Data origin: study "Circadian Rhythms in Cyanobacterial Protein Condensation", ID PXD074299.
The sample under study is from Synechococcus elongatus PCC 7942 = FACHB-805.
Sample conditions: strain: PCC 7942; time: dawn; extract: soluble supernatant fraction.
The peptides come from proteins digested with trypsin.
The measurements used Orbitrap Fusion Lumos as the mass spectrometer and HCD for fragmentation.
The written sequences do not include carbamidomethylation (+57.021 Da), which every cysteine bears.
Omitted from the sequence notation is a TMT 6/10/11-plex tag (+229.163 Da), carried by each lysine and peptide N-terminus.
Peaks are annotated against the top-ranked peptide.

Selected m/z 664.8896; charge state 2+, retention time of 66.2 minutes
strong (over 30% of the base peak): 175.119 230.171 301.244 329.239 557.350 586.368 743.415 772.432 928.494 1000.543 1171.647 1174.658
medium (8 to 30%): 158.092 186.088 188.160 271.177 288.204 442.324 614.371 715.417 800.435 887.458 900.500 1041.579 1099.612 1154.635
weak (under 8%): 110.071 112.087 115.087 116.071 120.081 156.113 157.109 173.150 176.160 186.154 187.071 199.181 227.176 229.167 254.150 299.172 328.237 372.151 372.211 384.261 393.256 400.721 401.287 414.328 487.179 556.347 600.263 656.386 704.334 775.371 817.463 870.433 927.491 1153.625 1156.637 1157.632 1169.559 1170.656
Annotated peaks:
175.119 → y1 +R
288.204 → y2 +I
401.287 → y3 +I
586.368 → y5 +GQ
772.432 → y7 +GE
887.458 → y8 +D
1000.543 → y9 +I
329.239 → b1 +V
442.324 → b2 +I
557.350 → b3 +D
614.371 → b4 +G
743.415 → b5 +E
800.435 → b6 +G
928.494 → b7 +Q
1041.579 → b8 +I
157.109 → y1-H2O
158.092 → y1-NH3
271.177 → y2-NH3
384.261 → y3-NH3
870.433 → y8-NH3
301.244 → a1
414.328 → a2
715.417 → a5
900.500 → a7
186.088 → int. GQ
187.071 → int. GE
199.181 → int. II-CO
227.176 → int. II
299.172 → int. GQI
372.151 → int. GEGQ
112.087 → R-NH3 immonium
230.171 → intact tag
Match: VIDGEGQIIR [0.99]
Chemical formula: C55[13C]4H102N15[15N]O18
Calculated mass: 1327.7663 Da
Precursor mass error: -1.2 ppm
Matched intensity: 71%
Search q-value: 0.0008
Source protein: thioredoxin-dependent peroxiredoxin (Synpcc7942_2180, Q31L59)
Organism: Synechococcus elongatus
Peptide ends: one end was not made by the enzyme
Order not shown by the fragments: none